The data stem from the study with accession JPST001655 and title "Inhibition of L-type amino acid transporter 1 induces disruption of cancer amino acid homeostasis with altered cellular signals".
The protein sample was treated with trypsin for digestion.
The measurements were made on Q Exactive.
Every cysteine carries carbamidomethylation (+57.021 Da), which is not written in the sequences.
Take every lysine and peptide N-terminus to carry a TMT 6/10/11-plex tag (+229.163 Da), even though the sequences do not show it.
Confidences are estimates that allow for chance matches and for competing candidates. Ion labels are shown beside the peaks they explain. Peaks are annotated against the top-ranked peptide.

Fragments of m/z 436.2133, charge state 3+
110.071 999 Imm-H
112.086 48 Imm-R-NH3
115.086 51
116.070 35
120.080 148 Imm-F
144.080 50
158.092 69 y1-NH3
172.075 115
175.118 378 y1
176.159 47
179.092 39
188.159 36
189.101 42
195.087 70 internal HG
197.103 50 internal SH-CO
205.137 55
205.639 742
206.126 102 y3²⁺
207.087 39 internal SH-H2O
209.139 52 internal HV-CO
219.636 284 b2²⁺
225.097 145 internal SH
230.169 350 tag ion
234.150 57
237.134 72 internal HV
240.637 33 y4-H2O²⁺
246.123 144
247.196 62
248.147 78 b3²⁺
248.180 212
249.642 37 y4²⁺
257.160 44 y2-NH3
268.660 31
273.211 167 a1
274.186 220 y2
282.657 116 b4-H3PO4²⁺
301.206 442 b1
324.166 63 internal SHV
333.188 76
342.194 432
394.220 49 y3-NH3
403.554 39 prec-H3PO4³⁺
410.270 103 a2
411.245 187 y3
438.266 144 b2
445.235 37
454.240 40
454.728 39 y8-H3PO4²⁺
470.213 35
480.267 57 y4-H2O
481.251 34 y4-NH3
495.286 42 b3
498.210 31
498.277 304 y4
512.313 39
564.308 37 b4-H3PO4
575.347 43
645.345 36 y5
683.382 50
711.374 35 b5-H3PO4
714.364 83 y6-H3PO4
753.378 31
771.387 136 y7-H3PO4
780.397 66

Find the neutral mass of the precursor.
The neutral mass is 1305.618 Da, from (m/z − 1.00728) × 3.

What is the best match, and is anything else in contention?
{"AHGS[Phospho]FSHVR": "secure, 99%"}

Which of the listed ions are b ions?
b1, b2 and b3.

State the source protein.
EH domain-binding protein 1-like protein 1 (EHBP1L1, Q8N3D4), residues 1270 to 1278.

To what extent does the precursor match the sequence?
m/z calculated: 436.2134. Resulting error: -0.1 ppm.